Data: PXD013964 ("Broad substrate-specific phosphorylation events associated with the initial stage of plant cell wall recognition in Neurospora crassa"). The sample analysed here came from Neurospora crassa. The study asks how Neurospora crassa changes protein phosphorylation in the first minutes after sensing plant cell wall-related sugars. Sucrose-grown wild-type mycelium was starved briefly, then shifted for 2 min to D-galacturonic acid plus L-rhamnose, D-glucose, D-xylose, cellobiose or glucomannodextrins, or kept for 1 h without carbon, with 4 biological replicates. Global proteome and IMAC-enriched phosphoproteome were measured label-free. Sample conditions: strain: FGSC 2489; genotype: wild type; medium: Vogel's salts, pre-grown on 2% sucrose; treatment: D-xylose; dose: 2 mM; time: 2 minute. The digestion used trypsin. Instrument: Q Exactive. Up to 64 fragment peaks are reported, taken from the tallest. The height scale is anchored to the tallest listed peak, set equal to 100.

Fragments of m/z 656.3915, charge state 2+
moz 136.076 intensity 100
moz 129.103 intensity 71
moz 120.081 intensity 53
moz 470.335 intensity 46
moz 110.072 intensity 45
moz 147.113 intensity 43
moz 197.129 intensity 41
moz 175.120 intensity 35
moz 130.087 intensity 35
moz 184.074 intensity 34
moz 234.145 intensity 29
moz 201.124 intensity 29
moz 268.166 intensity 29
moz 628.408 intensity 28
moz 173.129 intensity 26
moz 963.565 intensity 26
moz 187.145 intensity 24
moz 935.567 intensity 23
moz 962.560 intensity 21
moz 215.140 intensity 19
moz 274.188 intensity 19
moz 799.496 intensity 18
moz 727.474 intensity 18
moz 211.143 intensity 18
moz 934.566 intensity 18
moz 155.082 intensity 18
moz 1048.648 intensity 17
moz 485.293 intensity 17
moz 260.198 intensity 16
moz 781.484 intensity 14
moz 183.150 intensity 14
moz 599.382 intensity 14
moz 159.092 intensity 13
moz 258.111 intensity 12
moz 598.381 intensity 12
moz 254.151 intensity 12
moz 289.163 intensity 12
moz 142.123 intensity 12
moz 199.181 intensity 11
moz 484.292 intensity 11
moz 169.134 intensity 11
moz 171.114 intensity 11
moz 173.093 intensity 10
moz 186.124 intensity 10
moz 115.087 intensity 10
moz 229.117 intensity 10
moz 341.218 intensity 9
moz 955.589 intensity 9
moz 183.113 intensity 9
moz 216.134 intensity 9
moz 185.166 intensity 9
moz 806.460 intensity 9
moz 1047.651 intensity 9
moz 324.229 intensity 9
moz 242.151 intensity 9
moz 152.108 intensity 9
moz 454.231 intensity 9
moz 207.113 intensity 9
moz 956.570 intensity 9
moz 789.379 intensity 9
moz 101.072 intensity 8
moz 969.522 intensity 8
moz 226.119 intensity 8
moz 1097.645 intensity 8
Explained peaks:
- 147.113: y1
- 260.198: y2
- 470.335: y4
- 628.408: y6
- 727.474: y7
- 955.589: y9
- 215.140: b2
- 129.103: y1-H2O
- 130.087: y1-NH3
- 197.129: b2-H2O
- 268.166: b3-H2O
- 454.231: b5-H2O
- 187.145: a2
- 258.111: internal AAD
- 324.229: internal PLL
Assignment: LTAADLVGTPLLK (prob. 90%)
Mods: none
Chemical formula: C60H106N14O18
Theoretical neutral mass: 1310.7810 Da
Mass error: -9.5 ppm
Matched intensity: 32%
Cleavages seen: 7 of 12
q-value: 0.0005
Protein's organism: Neurospora crassa
Observed mass: 1310.768 Da